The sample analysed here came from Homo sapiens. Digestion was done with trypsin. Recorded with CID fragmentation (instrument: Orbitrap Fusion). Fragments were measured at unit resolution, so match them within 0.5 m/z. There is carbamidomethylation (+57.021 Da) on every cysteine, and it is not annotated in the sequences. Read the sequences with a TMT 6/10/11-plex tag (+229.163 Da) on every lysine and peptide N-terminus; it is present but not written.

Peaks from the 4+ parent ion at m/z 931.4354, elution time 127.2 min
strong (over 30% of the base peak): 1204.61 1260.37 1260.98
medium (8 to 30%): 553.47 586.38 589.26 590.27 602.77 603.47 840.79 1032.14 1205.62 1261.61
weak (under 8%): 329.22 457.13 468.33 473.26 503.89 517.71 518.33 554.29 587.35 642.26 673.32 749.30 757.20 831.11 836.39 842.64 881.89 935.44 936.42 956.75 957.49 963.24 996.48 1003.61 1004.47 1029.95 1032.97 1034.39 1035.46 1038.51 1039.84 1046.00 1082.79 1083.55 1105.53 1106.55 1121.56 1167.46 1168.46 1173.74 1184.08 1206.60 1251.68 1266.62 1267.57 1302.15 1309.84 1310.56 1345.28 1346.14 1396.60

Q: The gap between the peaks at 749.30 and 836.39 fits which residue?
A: Subtraction gives 87.09, which matches the residue mass of serine (S) (87.03).

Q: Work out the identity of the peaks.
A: 329.22 = b_1, 473.26 = b_3, 553.47 = b_9++, 586.38 = b_4, 587.35 = b_4 M+1, 589.26 = y_5, 590.27 = y_5 M+1, 602.77 = b_10++, 673.32 = b_5, 749.30 = y_6, 836.39 = y_7, 881.89 = y_15++, 935.44 = b_7, 936.42 = b_7 M+1, 996.48 = y_8, 1003.61 = y_17++, 1032.14 = y_18++, 1105.53 = b_9, 1106.55 = b_9 M+1, 1121.56 = b_20++, 1204.61 = b_10, 1205.62 = b_10 M+1, 1260.37 = y_22++, 1345.28 = y_24++

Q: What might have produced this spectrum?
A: {"VSGISM[Oxidation]DVAVPEETGQDPALEVEQCSCPPGYR": "99%"}